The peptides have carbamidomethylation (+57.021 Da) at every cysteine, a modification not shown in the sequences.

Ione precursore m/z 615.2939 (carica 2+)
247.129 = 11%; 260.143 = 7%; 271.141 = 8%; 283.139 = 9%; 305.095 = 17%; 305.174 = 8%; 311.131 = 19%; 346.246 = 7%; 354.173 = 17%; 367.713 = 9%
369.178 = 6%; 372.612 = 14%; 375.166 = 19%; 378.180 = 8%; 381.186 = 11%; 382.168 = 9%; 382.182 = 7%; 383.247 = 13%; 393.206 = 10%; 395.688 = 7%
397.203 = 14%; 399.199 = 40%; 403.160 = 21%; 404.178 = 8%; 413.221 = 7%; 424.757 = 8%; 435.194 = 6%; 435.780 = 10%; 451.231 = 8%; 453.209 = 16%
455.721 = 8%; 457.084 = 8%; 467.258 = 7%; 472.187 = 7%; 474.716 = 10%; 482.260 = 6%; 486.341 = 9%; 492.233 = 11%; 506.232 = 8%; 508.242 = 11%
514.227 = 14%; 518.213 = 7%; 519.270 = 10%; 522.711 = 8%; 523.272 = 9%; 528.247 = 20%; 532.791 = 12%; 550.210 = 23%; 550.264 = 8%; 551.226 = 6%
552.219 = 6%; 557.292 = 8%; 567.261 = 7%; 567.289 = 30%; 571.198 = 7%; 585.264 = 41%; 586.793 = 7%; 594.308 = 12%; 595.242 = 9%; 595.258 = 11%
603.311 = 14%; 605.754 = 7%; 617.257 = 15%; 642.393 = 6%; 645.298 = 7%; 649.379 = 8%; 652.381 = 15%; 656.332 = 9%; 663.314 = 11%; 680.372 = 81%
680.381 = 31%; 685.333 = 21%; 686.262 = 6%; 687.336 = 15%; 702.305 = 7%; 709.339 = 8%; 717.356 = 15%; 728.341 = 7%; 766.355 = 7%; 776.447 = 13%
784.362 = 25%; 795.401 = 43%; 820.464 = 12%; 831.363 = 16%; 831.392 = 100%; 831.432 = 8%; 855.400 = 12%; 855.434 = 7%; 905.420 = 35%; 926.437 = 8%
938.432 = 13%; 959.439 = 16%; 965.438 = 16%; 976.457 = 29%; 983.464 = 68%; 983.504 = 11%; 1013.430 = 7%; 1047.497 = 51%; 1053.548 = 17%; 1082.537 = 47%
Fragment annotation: {"247.129": "y2", "435.194": "y4", "831.392": "y8", "271.141": "b4", "399.199": "b5", "567.289": "b7", "680.372": "b8", "795.401": "b9", "926.437": "b10", "983.464": "b11", "1082.537": "b12", "645.298": "y6-H2O", "381.186": "b5-H2O", "382.168": "b5-NH3", "550.264": "b7-NH3", "652.381": "a8", "528.247": "PAIDM internal"}
Proposed sequence: AGAAQPAIDMGVE
Confidence: 0.99
Mods: none
Precursor error: -2.1 ppm
Intensity explained: 33%
Source protein: Protein-export protein SecB (secB, B8GW20)
Protein positions: 44-56
Neutral mass: 1228.573 Da
Cleavage: one end was not made by the enzyme
Residues whose order the peaks leave open: A1-A4, P6-A7

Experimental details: The sample material stems from Caulobacter vibrioides NA1000. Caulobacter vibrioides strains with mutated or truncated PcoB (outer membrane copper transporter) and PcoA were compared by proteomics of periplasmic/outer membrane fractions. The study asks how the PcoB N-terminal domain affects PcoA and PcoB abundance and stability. Recorded for this sample: strain: NA1000; medium: PYE. The digestion used trypsin. Which instrument? timsTOF Pro.